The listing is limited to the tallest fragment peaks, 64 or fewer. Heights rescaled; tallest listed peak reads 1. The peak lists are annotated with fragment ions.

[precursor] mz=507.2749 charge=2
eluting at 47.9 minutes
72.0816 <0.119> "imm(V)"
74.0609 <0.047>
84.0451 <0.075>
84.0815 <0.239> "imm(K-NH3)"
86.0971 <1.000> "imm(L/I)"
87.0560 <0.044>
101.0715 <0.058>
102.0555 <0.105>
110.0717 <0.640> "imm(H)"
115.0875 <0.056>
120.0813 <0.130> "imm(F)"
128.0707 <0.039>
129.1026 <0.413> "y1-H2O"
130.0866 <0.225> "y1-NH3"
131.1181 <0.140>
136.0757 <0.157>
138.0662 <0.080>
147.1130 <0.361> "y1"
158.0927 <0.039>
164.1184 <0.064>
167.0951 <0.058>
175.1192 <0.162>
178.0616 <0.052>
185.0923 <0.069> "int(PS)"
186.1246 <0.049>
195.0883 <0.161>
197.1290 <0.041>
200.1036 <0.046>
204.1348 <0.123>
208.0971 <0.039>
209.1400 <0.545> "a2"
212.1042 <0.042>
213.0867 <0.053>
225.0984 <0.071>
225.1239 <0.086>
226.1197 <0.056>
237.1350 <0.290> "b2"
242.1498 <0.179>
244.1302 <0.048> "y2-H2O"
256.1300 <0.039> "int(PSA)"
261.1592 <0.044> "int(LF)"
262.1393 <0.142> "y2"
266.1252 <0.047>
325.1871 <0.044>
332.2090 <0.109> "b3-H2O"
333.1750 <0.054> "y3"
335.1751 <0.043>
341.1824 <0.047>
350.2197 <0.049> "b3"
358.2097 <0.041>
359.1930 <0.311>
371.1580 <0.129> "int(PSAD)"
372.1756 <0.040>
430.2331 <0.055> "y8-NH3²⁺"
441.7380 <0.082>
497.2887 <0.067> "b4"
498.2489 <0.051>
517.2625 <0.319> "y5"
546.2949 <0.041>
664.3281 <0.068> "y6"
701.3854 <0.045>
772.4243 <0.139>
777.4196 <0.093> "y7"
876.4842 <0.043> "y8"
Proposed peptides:
#1 HVLFPSADK - very high, 99%
Mods: none
Formula: C47H72N12O13
Error: +1.1 ppm
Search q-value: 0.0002
From protein: Activin_recp domain-containing protein (CELE_Y49G5B.1, A0A7R9SUM3)
Protein positions: 150-158
Measured neutral mass: 1012.535 Da
Residues the ladder does not order: P5-S6

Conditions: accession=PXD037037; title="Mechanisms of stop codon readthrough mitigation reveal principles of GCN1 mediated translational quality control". Species in the dataset: Caenorhabditis elegans and Homo sapiens. Digestion: trypsin. Mass spectrometer: Q Exactive HF. Fragmentation method: HCD.